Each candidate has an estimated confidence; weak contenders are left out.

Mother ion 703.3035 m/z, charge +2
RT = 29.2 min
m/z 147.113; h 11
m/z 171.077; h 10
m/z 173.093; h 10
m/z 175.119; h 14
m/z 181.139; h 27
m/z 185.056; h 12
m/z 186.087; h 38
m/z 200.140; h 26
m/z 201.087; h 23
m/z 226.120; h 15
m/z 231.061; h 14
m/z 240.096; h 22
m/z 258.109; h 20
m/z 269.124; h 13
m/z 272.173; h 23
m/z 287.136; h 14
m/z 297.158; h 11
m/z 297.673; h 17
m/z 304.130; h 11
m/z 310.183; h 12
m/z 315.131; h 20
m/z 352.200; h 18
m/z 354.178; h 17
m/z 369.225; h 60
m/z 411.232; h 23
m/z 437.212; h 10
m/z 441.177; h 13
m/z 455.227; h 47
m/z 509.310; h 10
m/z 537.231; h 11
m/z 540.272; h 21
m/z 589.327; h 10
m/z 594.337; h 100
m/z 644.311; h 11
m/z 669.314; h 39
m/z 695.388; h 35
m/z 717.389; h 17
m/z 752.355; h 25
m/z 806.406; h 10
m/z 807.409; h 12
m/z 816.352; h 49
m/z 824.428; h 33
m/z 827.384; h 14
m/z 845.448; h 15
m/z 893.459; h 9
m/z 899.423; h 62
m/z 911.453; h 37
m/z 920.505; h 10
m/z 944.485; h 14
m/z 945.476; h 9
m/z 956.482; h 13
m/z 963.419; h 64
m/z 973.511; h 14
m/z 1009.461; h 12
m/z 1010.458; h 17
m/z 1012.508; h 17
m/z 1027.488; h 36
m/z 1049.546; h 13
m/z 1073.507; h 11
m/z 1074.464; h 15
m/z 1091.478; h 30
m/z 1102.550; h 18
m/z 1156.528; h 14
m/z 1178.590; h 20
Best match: GGAEQFM[+15.9949]EETER[+6.0201]
Confidence in the match: very high, 99%
Modified residues: oxidation on M7 and a heavy SILAC label on R12 | Chemical formula: C50[13C]6H86N16O24S | Mass error: +0.1 ppm | Explained intensity: 34% | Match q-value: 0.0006 | Organism: Homo sapiens | Residues the ladder does not order: G1-A3
Fragment ions:
y7	963.419
y7-CH4SO	899.423
y6	816.352
y5	669.314
b3	186.087
y8	1091.478
y1	181.139
y6-CH4SO	752.355
y3	411.232
int. GAE-H2O	240.096
y4	540.272
b4	315.131
int. GAE	258.109
y9-CH4SO	1156.528
a4	287.136
y2	310.183

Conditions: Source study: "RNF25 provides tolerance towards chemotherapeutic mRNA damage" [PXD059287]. The sample was sourced from Homo sapiens. Recorded for this sample: strain: HAP1; material: cells; dose: 5 µM; time: 4 hours; extract: diGly (ubiquitin remnant) peptide enrichment. Protein digestion was performed with trypsin. Instrument: Q Exactive Plus (fragmentation by HCD).